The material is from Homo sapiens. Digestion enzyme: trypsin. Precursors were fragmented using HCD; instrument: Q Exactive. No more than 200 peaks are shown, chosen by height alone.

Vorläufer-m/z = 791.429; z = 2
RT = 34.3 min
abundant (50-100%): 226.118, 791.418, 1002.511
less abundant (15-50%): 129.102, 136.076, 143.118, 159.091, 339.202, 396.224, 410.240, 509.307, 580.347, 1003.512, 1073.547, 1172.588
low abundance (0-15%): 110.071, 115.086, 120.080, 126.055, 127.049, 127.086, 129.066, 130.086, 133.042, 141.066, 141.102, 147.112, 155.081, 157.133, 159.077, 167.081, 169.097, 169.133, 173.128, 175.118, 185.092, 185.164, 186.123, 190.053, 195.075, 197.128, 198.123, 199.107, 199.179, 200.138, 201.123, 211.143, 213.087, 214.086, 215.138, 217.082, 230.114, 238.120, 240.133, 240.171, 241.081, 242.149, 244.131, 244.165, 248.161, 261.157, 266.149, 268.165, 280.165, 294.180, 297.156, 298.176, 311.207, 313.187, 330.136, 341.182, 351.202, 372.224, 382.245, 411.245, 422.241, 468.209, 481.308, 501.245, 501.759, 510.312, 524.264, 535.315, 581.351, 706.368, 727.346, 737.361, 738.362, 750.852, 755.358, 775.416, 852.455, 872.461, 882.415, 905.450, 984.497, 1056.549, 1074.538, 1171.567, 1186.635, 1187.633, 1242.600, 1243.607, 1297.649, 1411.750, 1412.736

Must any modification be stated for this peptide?
Yep: carbamidomethylation on the N-terminus.

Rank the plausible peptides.
- [Carbamidomethyl]-IPQLAPPASDSTVTK: 90%

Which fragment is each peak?
147.112: y1 | 248.161: y2 | 535.315: y5 | 737.361: y7 | 905.450: y9 | 1002.511: y10 | 501.759: y10++ | 1073.547: y11 | 1186.635: y12 | 1411.750: y14 | 706.368: y14++ | 268.165: b2 | 396.224: b3 | 509.307: b4 | 580.347: b5 | 129.102: y1-H2O | 130.086: y1-NH3 | 984.497: y10-H2O | 1297.649: y13-NH3 | 143.118: a1 | 240.171: a2 | 266.149: APP internal | 313.187: QLA internal | 339.202: PQL internal | 410.240: PQLA internal | 468.209: PPASD internal | 411.245: PQLA internal 13C | 510.312: b4 13C | 581.351: b5 13C | 738.362: y7 13C | 1003.512: y10 13C | 1187.633: y12 13C

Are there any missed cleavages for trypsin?
None were missed.

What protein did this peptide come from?
Serine/threonine-protein kinase N2 (PKN2, Q16513), residues 551 to 565.

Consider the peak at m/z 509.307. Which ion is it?
m/z 509.307 is due to b4, that is, the first 4 residues (IPQL), charge 1+.